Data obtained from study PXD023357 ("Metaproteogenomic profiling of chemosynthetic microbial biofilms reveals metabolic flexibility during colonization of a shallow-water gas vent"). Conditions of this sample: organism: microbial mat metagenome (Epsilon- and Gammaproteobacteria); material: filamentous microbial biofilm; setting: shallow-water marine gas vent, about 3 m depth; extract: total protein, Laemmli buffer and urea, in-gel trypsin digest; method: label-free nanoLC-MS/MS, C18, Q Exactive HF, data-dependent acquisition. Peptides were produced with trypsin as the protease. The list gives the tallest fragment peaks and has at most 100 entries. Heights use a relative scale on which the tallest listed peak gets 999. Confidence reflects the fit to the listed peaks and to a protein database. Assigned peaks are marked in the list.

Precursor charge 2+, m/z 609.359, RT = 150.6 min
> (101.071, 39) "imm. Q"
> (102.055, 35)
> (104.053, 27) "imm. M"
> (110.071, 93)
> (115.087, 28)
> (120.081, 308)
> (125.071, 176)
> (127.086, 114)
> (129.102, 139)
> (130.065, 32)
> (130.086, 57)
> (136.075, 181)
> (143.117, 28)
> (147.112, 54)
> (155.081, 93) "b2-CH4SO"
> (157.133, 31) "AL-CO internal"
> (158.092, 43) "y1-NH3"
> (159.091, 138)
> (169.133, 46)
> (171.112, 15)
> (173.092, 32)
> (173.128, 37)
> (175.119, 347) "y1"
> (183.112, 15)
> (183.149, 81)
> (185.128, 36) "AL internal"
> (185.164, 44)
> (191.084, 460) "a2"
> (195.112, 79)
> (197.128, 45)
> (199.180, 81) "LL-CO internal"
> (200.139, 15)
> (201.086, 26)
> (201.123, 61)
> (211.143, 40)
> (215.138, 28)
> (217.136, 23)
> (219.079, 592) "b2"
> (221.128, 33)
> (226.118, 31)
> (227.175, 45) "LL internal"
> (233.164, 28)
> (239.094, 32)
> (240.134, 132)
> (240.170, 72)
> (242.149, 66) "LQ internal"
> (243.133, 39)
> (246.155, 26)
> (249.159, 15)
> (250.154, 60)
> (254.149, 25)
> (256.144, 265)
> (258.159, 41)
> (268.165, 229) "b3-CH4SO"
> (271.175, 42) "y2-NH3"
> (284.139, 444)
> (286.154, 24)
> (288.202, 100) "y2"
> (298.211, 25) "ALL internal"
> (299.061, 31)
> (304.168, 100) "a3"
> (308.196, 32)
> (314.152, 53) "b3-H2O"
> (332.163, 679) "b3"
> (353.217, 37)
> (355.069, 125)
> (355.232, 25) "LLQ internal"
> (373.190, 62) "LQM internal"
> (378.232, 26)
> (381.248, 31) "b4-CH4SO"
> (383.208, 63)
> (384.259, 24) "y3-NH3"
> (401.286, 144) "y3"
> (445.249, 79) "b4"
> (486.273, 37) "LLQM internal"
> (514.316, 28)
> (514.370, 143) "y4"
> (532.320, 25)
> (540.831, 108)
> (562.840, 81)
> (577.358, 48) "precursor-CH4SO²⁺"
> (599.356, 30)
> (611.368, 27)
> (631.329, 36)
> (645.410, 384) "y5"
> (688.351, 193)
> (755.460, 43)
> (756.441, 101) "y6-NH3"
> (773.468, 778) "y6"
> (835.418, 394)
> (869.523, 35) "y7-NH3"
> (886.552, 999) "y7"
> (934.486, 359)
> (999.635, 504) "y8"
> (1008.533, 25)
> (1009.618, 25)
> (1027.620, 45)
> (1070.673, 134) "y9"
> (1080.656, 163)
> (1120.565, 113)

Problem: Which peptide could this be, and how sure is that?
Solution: {"M[Oxidation]ALLQMLLIR": 0.99}

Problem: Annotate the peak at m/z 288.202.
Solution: At m/z 288.202: y2, corresponding to the last 2 residues (IR), charge 1+.

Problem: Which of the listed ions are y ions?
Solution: y1, y2, y3, y4, y5, y6, y7, y8 and y9.

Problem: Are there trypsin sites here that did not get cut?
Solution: None.

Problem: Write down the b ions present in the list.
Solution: b2, b3 and b4.